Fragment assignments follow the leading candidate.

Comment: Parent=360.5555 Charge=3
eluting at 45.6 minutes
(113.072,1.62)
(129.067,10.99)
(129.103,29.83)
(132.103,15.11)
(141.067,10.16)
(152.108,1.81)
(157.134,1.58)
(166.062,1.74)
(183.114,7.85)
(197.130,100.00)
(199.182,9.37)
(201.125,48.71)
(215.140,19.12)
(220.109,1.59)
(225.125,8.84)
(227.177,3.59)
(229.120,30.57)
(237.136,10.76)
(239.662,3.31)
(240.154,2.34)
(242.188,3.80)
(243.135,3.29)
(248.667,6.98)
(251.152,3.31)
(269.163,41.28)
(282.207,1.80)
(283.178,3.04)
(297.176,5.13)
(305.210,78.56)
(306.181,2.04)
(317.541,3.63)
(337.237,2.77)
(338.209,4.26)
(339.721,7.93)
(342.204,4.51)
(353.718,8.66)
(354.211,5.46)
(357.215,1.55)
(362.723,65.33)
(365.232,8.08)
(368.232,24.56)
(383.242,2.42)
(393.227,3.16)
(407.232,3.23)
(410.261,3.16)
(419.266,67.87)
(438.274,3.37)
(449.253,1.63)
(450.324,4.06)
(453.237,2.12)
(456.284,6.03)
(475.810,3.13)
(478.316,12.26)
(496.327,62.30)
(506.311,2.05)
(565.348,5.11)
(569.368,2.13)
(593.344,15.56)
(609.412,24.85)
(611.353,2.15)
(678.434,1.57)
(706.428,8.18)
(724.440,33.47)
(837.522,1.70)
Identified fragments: 383.242 (y3 +HKV), 496.327 (y4 +I), 248.667 (y4(2+)), 609.412 (y5 +L), 305.210 (y5(2+)), 724.440 (y6 +D), 362.723 (y6(2+)), 837.522 (y7 +L), 419.266 (y7(2+)), 475.810 (y8(2+) +I), 317.541 (y8(3+)), 243.135 (b2 +EI), 365.232 (y3-18), 478.316 (y4-18), 240.154 (y4-17(2+)), 706.428 (y6-18), 353.718 (y6-18(2+)), 354.211 (y6-17(2+)), 410.261 (y7-18(2+)), 225.125 (b2-18), 338.209 (b3-18), 453.237 (b4-18), 215.140 (a2), 199.182 (internal IL-28), 201.125 (internal LD-28), 227.177 (internal IL), 229.120 (internal LD), 251.152 (internal IH), 342.204 (internal ILD)
Putative IDs:
#1 EILDLIHKV, probability 99%
Mods: none; Precursor error: +5.6 ppm; Matched intensity: 61%; Bond coverage: 6 of 8; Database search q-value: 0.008; Protein match: TATA-binding protein-associated factor 172 (BTAF1, O14981); Species: Homo sapiens; Observed mass: 1078.645 Da; Order not fixed by the main ion series: H7-V9

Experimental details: This one is from Homo sapiens. The sample: strain: Karpas-1106P; material: cells (cell line); health: primary mediastinal large B-cell lymphoma; extract: HLA class-I bound peptides (W6/32 immunopurification). The experiment did not involve protease digestion of the sample. Instrument: Q Exactive, HCD.